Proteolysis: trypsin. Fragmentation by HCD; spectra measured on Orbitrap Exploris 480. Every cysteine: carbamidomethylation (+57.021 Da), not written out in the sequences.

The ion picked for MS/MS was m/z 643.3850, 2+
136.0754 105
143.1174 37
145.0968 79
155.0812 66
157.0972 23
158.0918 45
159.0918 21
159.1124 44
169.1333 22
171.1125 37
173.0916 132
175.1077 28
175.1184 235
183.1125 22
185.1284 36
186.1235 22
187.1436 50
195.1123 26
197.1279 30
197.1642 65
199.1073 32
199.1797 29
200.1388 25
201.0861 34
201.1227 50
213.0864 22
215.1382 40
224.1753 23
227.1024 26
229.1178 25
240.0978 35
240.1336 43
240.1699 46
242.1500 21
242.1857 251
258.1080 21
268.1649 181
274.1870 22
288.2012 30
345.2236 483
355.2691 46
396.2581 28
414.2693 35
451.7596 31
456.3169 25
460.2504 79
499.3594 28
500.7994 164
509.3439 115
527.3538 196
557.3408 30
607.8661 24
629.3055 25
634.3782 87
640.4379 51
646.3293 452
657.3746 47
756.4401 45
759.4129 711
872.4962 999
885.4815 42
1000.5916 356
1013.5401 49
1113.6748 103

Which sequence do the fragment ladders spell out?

Neutral precursor mass: 1284.755 Da, from m/z 643.3850 at charge 2+.

y series, C-terminal residue first, counted from water plus a proton (19.018):
y1 175.1184: +156.1006 = R
y2 288.2012: +113.0828 = L/I
y3 345.2236: +57.0224 = G
y4 460.2504: +115.0268 = D
y5 646.3293: +186.0789 = W
y6 759.4129: +113.0836 = L/I
y7 872.4962: +113.0833 = L/I
y8 1000.5916: +128.0954 = K
y9 1113.6748: +113.0832 = L/I
Mass difference, last y ion to MH+: 172.09 = a gap that may be A + T (this step gives no order)

b ladder as read from the N-terminus, with a proton (1.007) as the base:
b2 173.0916: +172.0843 = a gap that may be A + T (this step gives no order)
b4 414.2693: +241.1777 = a gap that may be K + L/I (this step gives no order)
b5 527.3538: +113.0845 = L/I
b6 640.4379: +113.0841 = L/I

That gives {172.0843}LKLLWDGLR; these steps do not settle the rest. L stands for leucine or isoleucine, which have the same mass.

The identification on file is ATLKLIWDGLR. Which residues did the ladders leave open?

172.0843 = AT (calculated 172.085)
The whole peptide comes to 1284.755 Da, against 1284.755 measured.

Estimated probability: 99%
Peak labels: 872.4962 -> y7 | 759.4129 -> y6 | 345.2236 -> y3 | 646.3293 -> y5 | 1000.5916 -> y8 | 242.1857 -> int. LK | 175.1184 -> y1 | 527.3538 -> b5 | 268.1649 -> b3-H2O | 500.7994 -> y8(2+) | 173.0916 -> b2 | 509.3439 -> b5-H2O | 1113.6748 -> y9 | 634.3782 -> parent-H2O(2+) | 460.2504 -> y4 | 145.0968 -> a2 | 155.0812 -> b2-H2O | 640.4379 -> b6 | 187.1436 -> int. TL-CO | 355.2691 -> int. LKL | 158.0918 -> y1-NH3 | 215.1382 -> int. TL | 171.1125 -> int. GL | 143.1174 -> int. GL-CO | 414.2693 -> b4 | 557.3408 -> y9(2+) | 288.2012 -> y2 | 197.1279 -> int. TL-H2O | 396.2581 -> b4-H2O | 499.3594 -> a5 | 629.3055 -> y5-NH3 | 456.3169 -> int. TLKL | 607.8661 -> y10(2+) | 159.0918 -> W immonium